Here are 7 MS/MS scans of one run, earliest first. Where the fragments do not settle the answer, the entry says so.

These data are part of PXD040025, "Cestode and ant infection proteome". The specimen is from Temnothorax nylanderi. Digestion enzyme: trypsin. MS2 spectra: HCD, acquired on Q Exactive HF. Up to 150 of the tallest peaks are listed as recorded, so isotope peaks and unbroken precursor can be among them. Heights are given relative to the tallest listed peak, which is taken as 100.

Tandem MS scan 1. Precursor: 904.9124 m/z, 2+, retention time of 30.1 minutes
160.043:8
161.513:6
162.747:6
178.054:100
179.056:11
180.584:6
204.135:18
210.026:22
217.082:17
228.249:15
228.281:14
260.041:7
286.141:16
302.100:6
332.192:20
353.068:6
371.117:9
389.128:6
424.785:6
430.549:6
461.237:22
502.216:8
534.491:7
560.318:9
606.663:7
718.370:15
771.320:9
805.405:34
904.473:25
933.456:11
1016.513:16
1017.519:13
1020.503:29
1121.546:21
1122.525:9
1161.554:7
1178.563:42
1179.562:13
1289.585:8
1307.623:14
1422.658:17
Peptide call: unknown

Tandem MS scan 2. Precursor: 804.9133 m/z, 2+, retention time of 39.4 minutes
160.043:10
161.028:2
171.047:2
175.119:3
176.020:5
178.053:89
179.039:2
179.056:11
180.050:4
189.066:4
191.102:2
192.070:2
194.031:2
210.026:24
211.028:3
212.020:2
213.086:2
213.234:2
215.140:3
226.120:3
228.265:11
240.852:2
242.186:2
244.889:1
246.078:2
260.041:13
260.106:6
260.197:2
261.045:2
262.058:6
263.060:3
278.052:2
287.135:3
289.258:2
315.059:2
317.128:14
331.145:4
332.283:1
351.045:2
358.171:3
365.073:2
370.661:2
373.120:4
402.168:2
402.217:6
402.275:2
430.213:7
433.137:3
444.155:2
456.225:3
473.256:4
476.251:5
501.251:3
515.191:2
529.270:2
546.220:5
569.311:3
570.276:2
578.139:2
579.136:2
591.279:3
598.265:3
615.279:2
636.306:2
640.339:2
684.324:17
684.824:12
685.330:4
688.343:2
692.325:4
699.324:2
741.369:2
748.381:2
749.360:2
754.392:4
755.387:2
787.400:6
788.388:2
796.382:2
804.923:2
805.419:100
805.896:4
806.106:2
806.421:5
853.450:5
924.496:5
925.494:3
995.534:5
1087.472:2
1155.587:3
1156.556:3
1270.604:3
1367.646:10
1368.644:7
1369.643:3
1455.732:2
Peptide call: LKPDC(cam)AAVNAIDH(cam)K [65%]; alternatively LKPDC(cam)AAVNAID(cam)HK [10%]; alternatively something unlisted [25%]
Identified fragments (top candidate):
  456.225 y3+
  569.311 y4+
  640.339 y5+
  754.392 y6+
  853.450 y7+
  924.496 y8+
  995.534 y9+
  1155.587 y10+
  1270.604 y11+
  1367.646 y12+
  684.324 y12++
  748.381 y13++
  242.186 b2+
  476.251 b9-H2O++
  804.923 prec++
  684.824 y12++ isotope
  685.330 y12++ 2nd isotope
  925.494 y8+ isotope
  1368.644 y12+ isotope
  1369.643 y12+ 2nd isotope

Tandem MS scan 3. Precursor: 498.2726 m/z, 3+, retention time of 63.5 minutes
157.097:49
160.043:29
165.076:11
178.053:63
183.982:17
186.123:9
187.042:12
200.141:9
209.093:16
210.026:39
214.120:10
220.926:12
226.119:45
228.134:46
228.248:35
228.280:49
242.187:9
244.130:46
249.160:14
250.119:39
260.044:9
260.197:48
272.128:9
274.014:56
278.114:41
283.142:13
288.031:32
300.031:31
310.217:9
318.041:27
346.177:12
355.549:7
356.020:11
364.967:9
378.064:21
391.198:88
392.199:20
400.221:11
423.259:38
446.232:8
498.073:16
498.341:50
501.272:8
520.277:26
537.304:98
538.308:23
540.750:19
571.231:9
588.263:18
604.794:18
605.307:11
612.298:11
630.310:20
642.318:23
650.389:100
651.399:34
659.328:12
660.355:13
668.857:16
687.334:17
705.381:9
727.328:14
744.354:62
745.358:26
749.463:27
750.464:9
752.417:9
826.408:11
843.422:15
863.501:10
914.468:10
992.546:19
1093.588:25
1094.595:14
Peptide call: GVDRAENVINYIK as its M+2 isotope [99%]
Molecular formula: C65H107N19O21
Intensity explained: 33%
Bonds covered: 9 of 12
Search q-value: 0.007
Identified fragments:
  260.197 y2+
  423.259 y3+
  537.304 y4+
  650.389 y5+
  749.463 y6+
  863.501 y7+
  992.546 y8+
  157.097 b2+
  272.128 b3+
  242.187 y2-H2O+
  520.277 y4-NH3+
  244.130 a3+
  391.198 internal INY
  392.199 internal INY isotope
  538.308 y4+ isotope
  750.464 y6+ isotope

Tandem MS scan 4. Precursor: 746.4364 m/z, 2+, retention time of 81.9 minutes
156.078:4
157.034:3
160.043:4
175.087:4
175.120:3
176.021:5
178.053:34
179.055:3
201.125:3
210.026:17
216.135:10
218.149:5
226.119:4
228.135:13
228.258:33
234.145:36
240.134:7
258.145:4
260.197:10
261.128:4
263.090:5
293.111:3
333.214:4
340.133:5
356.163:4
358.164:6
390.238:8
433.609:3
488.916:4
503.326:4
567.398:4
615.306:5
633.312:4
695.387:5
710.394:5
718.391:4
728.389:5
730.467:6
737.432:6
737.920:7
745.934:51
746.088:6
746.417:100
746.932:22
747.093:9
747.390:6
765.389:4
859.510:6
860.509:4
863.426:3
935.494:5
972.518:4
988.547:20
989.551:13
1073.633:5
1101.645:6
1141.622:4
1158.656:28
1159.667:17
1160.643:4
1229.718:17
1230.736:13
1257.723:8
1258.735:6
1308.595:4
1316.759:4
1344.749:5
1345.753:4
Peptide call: RLIALYEELGVSK as its M+1 isotope [99%]
Molecular formula: C68H115N17O20
Intensity explained: 38%
Bonds covered: 8 of 12
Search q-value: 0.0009
From protein: Transaldolase (LOC112452466, A0A6J1PGT0)
Identified fragments:
  234.145 y2+
  333.214 y3+
  390.238 y4+
  503.326 y5+
  567.398 b5+
  730.467 b6+
  859.510 b7+
  988.547 b8+
  1101.645 b9+
  1158.656 b10+
  1257.723 b11+
  1344.749 b12+
  216.135 y2-H2O+
  1316.759 y12-H2O+
  1141.622 b10-NH3+
  1073.633 a9+
  737.432 prec-NH3++
  745.934 prec++
  860.509 b7+ isotope
  989.551 b8+ isotope
  1159.667 b10+ isotope
  1258.735 b11+ isotope
  1345.753 b12+ isotope

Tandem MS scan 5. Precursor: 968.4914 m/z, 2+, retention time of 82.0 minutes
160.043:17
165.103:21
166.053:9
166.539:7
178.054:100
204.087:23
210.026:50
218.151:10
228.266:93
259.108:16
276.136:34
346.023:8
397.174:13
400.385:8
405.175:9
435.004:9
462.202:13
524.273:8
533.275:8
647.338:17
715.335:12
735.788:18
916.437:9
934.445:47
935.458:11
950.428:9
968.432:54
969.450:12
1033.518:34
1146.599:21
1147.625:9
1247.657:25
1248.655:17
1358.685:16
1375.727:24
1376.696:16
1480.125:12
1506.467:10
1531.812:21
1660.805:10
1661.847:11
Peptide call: FQEGVQTLVTE(cam)SENVAK [55%]; alternatively FQEGVQTLVTESE(cam)NVAK [15%]; alternatively something unlisted [30%]
Identified fragments (top candidate):
  218.151 y2+
  647.338 y6+
  934.445 y8+
  1033.518 y9+
  1146.599 y10+
  1247.657 y11+
  1375.727 y12+
  1531.812 y14+
  276.136 b2+
  405.175 b3+
  462.202 b4+
  1376.696 b12+
  916.437 y8-H2O+
  259.108 b2-NH3+
  1358.685 b12-H2O+
  1248.655 y11+ isotope

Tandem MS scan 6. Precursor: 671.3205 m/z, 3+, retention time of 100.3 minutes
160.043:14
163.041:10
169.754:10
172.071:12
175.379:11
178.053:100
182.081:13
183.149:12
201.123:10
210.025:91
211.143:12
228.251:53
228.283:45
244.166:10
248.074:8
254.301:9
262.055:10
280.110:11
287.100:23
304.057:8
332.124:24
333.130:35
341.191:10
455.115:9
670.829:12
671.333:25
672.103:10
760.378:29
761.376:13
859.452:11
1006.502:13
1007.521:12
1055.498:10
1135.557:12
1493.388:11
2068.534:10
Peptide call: GNDC(cam)FIGLEFVGFNTH(cam)K [40%]; alternatively something unlisted [60%]
Identified fragments:
  341.191 y2+
  760.378 y6+
  859.452 y7+
  1006.502 y8+
  1135.557 y9+
  172.071 b2+
  287.100 b3+
  761.376 y6+ isotope

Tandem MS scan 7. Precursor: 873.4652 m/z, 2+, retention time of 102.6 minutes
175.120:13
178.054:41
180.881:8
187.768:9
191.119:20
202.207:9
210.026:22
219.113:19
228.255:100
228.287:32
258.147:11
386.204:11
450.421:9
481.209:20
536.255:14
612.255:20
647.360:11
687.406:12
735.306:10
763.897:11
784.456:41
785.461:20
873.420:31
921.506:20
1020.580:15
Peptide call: AFFDMIVHPAVLEQK as its M+1 isotope [99%]
Molecular formula: C82H125N19O21S
Intensity explained: 42%
Bonds covered: 7 of 14
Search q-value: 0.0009
From protein: Vitellogenin (DBV15_01195, A0A4S2JB42)
Identified fragments:
  687.406 y6+
  784.456 y7+
  921.506 y8+
  1020.580 y9+
  763.897 y13++
  219.113 b2+
  481.209 b4+
  612.255 b5+
  258.147 y2-NH3+
  386.204 y3-H2O+
  191.119 a2+
  785.461 y7+ isotope